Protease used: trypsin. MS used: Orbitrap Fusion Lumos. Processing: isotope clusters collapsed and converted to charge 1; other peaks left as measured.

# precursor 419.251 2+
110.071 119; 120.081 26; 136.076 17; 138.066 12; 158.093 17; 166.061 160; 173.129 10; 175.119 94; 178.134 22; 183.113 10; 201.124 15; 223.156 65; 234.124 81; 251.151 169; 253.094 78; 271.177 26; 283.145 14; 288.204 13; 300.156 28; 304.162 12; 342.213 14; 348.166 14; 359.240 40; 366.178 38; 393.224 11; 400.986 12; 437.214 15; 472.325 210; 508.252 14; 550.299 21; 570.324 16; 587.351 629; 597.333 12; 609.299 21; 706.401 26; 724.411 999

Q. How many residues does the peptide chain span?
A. The peptide is 7 residues long.

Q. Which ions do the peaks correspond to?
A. y1 at 175.119, y2 at 288.204, y3 at 359.240, y4 at 472.325, y5 at 587.351, y6 at 724.411, b2 at 251.151, b3 at 366.178, b5 at 550.299, y1-NH3 at 158.093, y2-NH3 at 271.177, y3-NH3 at 342.213, y5-NH3 at 570.324, y6-H2O at 706.401, b3-H2O at 348.166, a2 at 223.156, internal HD at 253.094, internal DLA at 300.156, internal HDLA at 437.214, imm(H) at 110.071

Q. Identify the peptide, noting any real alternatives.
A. {"IHDLALR": "99%"}